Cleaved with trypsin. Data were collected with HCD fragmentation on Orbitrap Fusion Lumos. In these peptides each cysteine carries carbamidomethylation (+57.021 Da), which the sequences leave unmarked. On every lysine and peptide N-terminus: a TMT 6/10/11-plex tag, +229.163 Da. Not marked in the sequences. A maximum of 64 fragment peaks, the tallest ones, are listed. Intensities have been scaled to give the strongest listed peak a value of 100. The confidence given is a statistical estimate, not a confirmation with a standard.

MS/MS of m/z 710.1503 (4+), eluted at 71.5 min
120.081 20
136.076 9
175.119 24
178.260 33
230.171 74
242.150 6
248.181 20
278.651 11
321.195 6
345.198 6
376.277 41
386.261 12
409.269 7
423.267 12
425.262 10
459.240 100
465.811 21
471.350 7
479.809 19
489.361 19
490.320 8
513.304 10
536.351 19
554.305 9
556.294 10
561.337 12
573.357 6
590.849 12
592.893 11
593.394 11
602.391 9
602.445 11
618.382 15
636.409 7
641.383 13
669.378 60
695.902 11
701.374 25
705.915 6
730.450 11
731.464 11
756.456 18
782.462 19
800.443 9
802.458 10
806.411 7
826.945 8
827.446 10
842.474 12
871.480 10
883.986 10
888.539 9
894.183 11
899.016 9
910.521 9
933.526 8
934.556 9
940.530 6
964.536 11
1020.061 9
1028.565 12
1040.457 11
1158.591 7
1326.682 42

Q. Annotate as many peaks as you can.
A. 175.119: y1 +R; 425.262: y3 +LH; 554.305: y4 +E; 701.374: y5 +F; 800.443: y6 +V; 871.480: y7 +A; 1158.591: y10 +GTE; 1326.682: y12 +PA; 842.474: y13++ +K; 899.016: y14++ +L; 964.536: y15++ +M; 1028.565: y16++ +Q; 345.198: b1 +D; 459.240: b2 +N; 556.294: b3 +P; 669.378: b4 +L; 782.462: b5 +I; 910.521: b6 +Q; 756.456: b9++ +MLK; 1020.061: y16-NH3++; 641.383: a4; 242.150: int(IQ); 471.350: int(LK); 602.391: int(MLK); 730.450: int(QMLK); 120.081: imm(F); 230.171: intact tag

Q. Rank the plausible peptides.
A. DNPLIQMLKPAGTEAVFELHR, 99%

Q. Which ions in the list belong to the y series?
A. y1, y3, y4, y5, y6, y7, y10, y12, y13, y14, y15 and y16.